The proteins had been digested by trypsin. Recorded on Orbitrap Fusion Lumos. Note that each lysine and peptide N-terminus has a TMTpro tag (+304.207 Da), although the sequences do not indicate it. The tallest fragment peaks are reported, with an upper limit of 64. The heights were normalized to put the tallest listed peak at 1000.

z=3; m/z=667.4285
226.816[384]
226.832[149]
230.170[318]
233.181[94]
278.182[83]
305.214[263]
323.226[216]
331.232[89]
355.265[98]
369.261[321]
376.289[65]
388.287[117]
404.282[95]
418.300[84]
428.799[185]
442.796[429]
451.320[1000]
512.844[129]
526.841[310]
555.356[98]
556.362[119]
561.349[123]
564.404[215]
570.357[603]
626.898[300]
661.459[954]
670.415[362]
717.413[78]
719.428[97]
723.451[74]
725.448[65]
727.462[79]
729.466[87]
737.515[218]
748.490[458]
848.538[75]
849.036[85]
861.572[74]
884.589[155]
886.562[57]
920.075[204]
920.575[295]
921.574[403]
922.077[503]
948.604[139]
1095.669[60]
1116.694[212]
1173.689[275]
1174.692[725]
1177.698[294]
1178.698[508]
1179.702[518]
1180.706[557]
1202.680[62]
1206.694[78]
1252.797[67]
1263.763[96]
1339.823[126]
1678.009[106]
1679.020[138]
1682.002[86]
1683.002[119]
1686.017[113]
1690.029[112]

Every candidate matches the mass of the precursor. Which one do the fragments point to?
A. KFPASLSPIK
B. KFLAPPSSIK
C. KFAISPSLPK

A, peptide KFPASLSPIK.

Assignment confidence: very strong
Peaks accounted for:
y1 451.320
y2 564.404
y3 661.459
y3^2 331.232
y4 748.490
y5 861.572
y6 948.604
y8 1116.694
y9 1263.763
b1 737.515
b1^2 369.261
b2 884.589
b2^2 442.796
b4^2 526.841
b5^2 570.357
b6 1252.797
b6^2 626.898
b7 1339.823
b7^2 670.415
b5-18^2 561.349
tag ion 305.214